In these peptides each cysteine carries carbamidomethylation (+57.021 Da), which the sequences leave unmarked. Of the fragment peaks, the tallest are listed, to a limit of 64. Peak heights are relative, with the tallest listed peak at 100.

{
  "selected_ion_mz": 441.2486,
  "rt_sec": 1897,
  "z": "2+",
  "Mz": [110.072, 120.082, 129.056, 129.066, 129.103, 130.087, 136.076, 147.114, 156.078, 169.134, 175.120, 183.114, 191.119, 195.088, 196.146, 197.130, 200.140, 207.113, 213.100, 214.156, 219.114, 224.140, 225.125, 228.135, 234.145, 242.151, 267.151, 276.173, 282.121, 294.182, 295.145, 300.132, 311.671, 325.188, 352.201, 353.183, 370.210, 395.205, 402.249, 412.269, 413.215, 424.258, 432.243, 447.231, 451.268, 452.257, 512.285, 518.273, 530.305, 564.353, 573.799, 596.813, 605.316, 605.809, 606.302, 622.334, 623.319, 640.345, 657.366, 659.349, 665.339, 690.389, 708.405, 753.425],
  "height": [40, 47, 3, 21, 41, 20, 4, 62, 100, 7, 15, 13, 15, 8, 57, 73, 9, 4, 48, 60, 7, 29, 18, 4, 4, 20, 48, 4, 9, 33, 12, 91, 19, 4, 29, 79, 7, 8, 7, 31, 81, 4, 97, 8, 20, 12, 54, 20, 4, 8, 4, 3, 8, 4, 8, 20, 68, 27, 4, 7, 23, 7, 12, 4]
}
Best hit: QIQVLSGH (near certain, 99%)
Mods: none | Formula: C38H64N12O12 | From protein: WD repeat and SOCS box-containing protein 2 (WSB2, Q9NYS7) | Location: 189-196 | Protein's organism: Homo sapiens | Order taken from the database: none
What each peak is:
imm(H): 110.072
y1: 156.078
y2-H2O: 195.088
internal QV-CO: 200.140
y4(2+): 207.113
y2: 213.100
a2: 214.156
b2-H2O: 224.140
b2-NH3: 225.125
internal QV: 228.135
b2: 242.151
y3-H2O: 282.121
y3: 300.132
y6-H2O(2+): 311.671
b3-H2O: 352.201
b3-NH3: 353.183
b3: 370.210
y4-H2O: 395.205
y4: 413.215
precursor-H2O(2+): 432.243
b4-H2O: 451.268
b4-NH3: 452.257
y5: 512.285
b5-H2O: 564.353
y6-H2O: 622.334
y6-NH3: 623.319
y6: 640.345
b7-H2O: 708.405
y7: 753.425

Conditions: The sample is from Homo sapiens. These are HCD spectra.